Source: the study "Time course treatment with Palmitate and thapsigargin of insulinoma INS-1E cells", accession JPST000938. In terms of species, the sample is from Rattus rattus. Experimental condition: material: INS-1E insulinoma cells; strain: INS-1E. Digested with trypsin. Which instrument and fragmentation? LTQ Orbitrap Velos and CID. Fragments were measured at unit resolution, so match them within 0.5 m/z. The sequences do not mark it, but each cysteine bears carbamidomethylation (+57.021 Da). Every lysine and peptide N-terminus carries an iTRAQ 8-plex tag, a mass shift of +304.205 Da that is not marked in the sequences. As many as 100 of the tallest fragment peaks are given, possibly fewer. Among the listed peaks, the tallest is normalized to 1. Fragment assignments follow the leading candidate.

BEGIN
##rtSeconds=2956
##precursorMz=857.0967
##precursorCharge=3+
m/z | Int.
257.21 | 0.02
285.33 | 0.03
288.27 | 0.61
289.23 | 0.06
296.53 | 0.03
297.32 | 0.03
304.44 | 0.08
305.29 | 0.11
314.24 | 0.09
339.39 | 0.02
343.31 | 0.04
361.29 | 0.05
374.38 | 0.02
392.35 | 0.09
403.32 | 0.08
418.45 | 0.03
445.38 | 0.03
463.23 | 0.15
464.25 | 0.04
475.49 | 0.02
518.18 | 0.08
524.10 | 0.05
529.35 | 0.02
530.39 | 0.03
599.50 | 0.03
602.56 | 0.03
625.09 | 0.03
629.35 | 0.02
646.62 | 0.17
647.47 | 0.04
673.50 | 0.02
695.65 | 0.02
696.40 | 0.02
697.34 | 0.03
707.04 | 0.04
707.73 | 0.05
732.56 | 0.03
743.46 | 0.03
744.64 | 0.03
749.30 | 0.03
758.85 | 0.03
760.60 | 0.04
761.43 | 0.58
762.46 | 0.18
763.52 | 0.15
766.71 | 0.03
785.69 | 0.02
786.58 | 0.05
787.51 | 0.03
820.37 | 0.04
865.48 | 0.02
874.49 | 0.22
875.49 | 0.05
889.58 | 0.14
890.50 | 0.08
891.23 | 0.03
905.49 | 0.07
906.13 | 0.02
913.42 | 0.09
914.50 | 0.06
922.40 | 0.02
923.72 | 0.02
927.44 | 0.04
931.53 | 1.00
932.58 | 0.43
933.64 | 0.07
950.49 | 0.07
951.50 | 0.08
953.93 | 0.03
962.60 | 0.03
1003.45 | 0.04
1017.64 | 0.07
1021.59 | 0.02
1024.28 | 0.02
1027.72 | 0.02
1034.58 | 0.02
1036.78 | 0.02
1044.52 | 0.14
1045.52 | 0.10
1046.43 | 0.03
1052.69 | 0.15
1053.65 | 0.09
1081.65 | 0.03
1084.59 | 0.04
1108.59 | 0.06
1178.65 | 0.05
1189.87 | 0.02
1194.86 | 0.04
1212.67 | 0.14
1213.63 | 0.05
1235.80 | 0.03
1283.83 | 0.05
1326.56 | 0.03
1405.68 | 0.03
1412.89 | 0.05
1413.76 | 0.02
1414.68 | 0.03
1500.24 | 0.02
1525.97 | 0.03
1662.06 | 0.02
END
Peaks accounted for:
* 288.27 = y2
* 403.32 = y3
* 761.43 = y6
* 874.49 = y7
* 931.53 = y8
* 1044.52 = y9
* 392.35 = b1
* 463.23 = b2
* 760.60 = b5
* 889.58 = b6
* 1052.69 = b7
* 1212.67 = b8
* 1283.83 = b9
* 1412.89 = b10
* 1525.97 = b11
* 913.42 = y8-H2O
* 1034.58 = b7-H2O
* 464.25 = b2 isotope
* 762.46 = y6 isotope
* 875.49 = y7 isotope
* 890.50 = b6 isotope
* 932.58 = y8 isotope
* 1045.52 = y9 isotope
* 1053.65 = b7 isotope
* 1213.63 = b8 isotope
* 1413.76 = b10 isotope
Potential peptides: {"SAPSLEYCAELLGLDQDDLR": 0.99}
Modified residues: only the fixed ones
Chemical formula: C103[13C]7H177N28[15N]O39S
Theoretical neutral mass: 2568.2684 Da
Explained intensity: 61%
Observed mass: 2568.268 Da
Residues the ladder does not order: P3-L5, D15-D17, L19-R20